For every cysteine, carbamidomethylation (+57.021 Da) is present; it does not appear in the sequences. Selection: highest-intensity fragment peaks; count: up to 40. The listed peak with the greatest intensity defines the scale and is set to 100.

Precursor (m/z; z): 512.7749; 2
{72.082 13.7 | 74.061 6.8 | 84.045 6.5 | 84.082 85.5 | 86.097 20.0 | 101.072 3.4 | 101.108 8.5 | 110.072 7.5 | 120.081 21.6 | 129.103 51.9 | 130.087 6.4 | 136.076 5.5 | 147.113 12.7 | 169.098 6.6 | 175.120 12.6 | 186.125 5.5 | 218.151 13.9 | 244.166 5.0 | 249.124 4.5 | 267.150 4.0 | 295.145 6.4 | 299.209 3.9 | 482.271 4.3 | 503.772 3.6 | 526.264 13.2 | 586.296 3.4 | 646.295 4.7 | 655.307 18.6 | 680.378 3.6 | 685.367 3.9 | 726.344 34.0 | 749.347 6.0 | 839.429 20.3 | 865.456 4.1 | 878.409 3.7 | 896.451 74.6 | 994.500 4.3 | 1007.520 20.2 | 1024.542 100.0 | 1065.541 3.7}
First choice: KGLAEYTSR
Match probability: 0.99
PTMs: none; Chemical formula: C44H73N13O15; Precursor error: +0.3 ppm; Intensity explained: 67%; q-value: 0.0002; From protein: Ribosomal RNA large subunit methyltransferase K/L (rlmKL, A0A7H8UIZ8); Location: 249-257; Observed mass: 1023.535 Da
Annotation: 74.061: T immonium, 84.045: E-H2O immonium, 84.082: K-NH3 immonium, 86.097: L/I immonium, 101.108: a1, 136.076: Y immonium, 169.098: b2-NH3, 175.120: y1, 186.125: b2, 299.209: b3, 503.772: parent-H2O^2+, 526.264: y4, 655.307: y5, 726.344: y6, 839.429: y7, 896.451: y8, 1024.542: parent

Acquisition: The biological source of the sample is Enterobacter cloacae. Recorded for this sample: strain: ATCC 23355; material: cell lysate; extract: streptavidin enrichment of click-labelled proteins. The protease used was trypsin. Recorded on Q Exactive Plus. The peak lists were processed by MaxQuant, which moves fragments of known charge to their 1+ m/z.